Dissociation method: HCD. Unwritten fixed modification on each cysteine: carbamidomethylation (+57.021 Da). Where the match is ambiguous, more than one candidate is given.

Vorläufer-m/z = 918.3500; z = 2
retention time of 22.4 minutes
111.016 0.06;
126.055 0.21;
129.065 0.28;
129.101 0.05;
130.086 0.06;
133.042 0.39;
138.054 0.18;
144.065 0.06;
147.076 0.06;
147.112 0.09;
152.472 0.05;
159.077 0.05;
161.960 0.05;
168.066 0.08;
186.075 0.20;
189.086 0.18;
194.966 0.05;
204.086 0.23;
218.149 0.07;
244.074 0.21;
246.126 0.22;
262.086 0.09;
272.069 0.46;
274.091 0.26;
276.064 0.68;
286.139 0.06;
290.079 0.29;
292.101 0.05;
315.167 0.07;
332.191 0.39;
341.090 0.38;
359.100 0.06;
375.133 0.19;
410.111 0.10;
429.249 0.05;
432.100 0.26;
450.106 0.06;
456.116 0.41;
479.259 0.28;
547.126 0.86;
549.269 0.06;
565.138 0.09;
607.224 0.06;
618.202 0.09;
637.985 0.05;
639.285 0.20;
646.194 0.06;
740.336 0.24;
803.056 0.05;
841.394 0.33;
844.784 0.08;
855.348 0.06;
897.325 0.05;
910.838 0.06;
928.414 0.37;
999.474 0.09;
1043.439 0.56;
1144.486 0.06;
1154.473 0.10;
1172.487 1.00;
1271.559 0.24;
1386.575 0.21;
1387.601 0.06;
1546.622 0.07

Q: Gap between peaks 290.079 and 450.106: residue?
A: With a residue mass of 160.031, cysteine (C) with carbamidomethylation matches the gap of 160.027.

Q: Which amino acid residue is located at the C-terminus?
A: K = lysine.

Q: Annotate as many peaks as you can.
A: y_1-18 at 129.101, y_1-17 at 130.086, immonium C(cam) at 133.042, y_1 at 147.112, internal-ST at 189.086, y_2 at 218.149, a_2 at 262.086, b_2-18 at 272.069, internal-CD at 276.064, b_2 at 290.079, y_3-17 at 315.167, y_3 at 332.191, internal-CDV at 375.133, b_3-18 at 432.100, b_3 at 450.106, y_4 at 479.259, b_4-18 at 547.126, b_4 at 565.138, y_5 at 639.285, b_5-18 at 646.194, y_6 at 740.336, y_7 at 841.394, y_8 at 928.414, y_9 at 1043.439, y_10-18 at 1154.473, y_10 at 1172.487, y_11 at 1271.559, y_12 at 1386.575, y_13 at 1546.622

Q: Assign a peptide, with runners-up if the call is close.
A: ECCDVEDSTTCFNAK - 99%

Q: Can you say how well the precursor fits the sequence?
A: +2.5 ppm, based on a calculated m/z of 918.3477.